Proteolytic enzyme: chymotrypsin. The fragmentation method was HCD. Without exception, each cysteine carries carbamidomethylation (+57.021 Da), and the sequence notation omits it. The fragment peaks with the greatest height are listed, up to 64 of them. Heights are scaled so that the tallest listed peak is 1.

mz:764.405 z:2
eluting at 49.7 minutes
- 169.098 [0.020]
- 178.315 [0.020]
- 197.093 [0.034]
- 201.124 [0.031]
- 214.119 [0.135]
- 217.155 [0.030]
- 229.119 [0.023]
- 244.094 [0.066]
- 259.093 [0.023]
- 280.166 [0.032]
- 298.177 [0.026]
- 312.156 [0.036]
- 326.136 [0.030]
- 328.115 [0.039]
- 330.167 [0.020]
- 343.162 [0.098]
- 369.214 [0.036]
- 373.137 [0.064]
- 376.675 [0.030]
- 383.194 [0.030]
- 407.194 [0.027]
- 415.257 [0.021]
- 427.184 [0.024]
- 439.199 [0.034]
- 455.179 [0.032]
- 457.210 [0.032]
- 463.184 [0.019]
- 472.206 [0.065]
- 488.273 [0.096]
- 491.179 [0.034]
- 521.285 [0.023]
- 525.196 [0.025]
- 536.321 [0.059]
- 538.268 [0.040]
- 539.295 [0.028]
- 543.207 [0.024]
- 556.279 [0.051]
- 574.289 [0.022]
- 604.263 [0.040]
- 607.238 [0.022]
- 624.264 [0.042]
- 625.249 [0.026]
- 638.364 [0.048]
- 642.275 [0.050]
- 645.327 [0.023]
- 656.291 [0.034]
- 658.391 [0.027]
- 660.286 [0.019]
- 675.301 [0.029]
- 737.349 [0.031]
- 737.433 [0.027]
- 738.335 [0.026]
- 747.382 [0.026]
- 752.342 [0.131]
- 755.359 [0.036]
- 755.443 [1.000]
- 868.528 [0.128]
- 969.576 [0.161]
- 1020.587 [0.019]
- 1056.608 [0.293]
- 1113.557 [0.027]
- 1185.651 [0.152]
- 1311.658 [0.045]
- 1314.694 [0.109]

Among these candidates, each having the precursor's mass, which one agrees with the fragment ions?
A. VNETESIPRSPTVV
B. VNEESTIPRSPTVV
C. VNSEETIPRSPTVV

B, that is, VNEESTIPRSPTVV. Tally of matched b and y ions: 12 for A, 15 for B and 11 for C.

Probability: 99%
Peak identities:
197.093,b2-NH3
201.124,TV internal
214.119,b2
217.155,y2
244.094,NE internal
259.093,EE internal
280.166,PTV-H2O internal
298.177,PTV internal
326.136,b3-NH3
343.162,b3
373.137,NEE internal
415.257,y4
455.179,b4-NH3
472.206,b4
539.295,PRSPT internal
638.364,PRSPTV internal
642.275,b6-H2O
658.391,y6
660.286,b6
737.433,y7-H2O
755.359,b7-H2O
755.443,y7
868.528,y8
969.576,y9
1056.608,y10
1113.557,b10
1185.651,y11
1311.658,b12
1314.694,y12